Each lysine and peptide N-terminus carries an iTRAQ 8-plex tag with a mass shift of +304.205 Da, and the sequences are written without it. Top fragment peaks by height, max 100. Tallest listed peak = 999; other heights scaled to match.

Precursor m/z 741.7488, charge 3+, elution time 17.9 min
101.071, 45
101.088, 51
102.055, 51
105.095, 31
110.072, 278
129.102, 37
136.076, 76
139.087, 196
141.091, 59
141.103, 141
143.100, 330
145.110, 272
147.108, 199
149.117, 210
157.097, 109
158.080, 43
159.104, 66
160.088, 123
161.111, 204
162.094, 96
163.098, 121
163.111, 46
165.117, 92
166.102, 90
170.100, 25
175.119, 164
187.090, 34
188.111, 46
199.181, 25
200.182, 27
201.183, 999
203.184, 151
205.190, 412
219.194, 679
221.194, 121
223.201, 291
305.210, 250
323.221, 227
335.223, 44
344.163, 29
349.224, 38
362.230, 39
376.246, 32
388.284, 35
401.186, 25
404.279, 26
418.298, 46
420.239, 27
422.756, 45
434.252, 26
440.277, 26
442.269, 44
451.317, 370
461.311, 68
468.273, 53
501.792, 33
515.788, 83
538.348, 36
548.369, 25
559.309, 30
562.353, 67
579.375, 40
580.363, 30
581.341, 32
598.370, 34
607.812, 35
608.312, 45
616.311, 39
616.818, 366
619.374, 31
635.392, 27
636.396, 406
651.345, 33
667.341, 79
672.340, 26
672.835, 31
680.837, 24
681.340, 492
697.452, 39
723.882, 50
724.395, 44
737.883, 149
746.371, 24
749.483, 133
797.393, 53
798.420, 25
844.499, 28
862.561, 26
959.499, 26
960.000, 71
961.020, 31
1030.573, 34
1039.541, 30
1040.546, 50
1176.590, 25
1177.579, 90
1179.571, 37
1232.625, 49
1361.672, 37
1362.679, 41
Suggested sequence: RHVFGESDELIGQK
ID confidence: 0.99
Runners-up: none
Mods: only the fixed ones
Calculated mass: 2222.2269 Da
Share of listed intensity explained: 33%
Measured neutral mass: 2222.225 Da
Stretches of unproven order: G5-E6
Peak assignments: immonium Q = 101.071, immonium E = 102.055, immonium H = 110.072, cleaved tag = 305.210, b3^2 = 349.224, b4^2 = 422.756, b5-H2O^2 = 442.269, y1 = 451.317, b1 = 461.311, b6^2 = 515.788, b7^2 = 559.309, y2-NH3 = 562.353, y2 = 579.375, b2-H2O = 580.363, b2-NH3 = 581.341, b2 = 598.370, b8-H2O^2 = 607.812, b8-NH3^2 = 608.312, b8^2 = 616.818, y3-NH3 = 619.374, y3 = 636.396, b9-H2O^2 = 672.340, b9-NH3^2 = 672.835, b9^2 = 681.340, b10^2 = 737.883, y4 = 749.483, b4 = 844.499, y5 = 862.561, b6 = 1030.573, b8 = 1232.625, b9 = 1361.672, b9 isotope = 1362.679

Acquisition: Source organism: Acanthochromis polyacanthus. Recorded for this sample: material: whole brain; time: juvenile, 5 weeks old; extract: protein, tryptic peptides, SCX fractionated; mixed channels: control and elevated CO2 (short-term, long-term, inter-generational) for sensitive and tolerant parental phenotypes. Proteolysis was carried out with trypsin. Instrument for these spectra: Q Exactive HF.